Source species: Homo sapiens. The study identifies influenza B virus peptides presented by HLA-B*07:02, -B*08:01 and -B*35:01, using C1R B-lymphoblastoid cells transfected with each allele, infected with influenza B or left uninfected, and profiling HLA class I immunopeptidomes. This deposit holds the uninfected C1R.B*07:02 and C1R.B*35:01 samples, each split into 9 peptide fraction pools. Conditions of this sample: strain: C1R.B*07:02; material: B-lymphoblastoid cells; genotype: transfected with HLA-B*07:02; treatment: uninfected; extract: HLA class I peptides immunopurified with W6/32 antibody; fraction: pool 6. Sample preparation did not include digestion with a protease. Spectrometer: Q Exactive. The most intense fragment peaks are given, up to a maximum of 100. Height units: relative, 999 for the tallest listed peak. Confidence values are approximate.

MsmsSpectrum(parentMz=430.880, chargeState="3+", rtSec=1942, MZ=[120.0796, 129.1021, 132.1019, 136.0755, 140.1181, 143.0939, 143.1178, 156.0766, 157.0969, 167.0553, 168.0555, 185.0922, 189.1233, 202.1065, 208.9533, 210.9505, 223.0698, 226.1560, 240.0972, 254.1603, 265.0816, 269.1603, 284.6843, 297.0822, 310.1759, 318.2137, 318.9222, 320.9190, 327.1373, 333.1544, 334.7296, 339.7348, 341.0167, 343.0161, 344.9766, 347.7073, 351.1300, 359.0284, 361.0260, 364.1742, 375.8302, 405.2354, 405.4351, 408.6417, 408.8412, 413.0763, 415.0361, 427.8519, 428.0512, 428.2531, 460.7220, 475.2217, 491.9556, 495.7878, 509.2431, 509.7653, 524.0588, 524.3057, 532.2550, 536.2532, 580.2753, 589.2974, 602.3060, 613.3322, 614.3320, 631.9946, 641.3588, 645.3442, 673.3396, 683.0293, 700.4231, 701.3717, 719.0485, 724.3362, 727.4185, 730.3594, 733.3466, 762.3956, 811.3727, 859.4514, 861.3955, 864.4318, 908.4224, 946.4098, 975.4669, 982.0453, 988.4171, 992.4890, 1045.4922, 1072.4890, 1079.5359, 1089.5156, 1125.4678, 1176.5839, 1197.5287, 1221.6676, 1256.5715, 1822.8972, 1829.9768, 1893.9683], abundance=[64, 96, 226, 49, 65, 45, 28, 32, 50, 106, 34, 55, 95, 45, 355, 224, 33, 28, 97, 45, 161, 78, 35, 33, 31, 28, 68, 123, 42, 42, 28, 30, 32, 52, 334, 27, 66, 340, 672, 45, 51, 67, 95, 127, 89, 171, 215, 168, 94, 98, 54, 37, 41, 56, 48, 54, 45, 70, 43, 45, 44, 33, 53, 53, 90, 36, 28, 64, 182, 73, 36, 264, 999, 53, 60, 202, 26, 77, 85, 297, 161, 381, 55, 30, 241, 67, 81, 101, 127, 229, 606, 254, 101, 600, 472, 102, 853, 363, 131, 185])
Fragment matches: 132.1019: y1+, 269.1603: y2+, 701.3717: y5+, 864.4318: y6+, 992.4890: y7+, 1079.5359: y8+, 1176.5839: y9+, 580.2753: b9++, 975.4669: y7-NH3+, 120.0796: immonium F, 136.0755: immonium Y
Top hit: NPSQYRFEHL (almost certain, 99%)
PTMs: none
Elemental formula: C58H83N17O17
Intensity explained: 20%
Backbone bonds with an ion: 7 of 9
Protein match: GTP-binding protein 2 (GTPBP2, Q9BX10)
Position in protein: 76-85
Measured neutral mass: 1289.618 Da
Order not shown by the fragments: R6-E8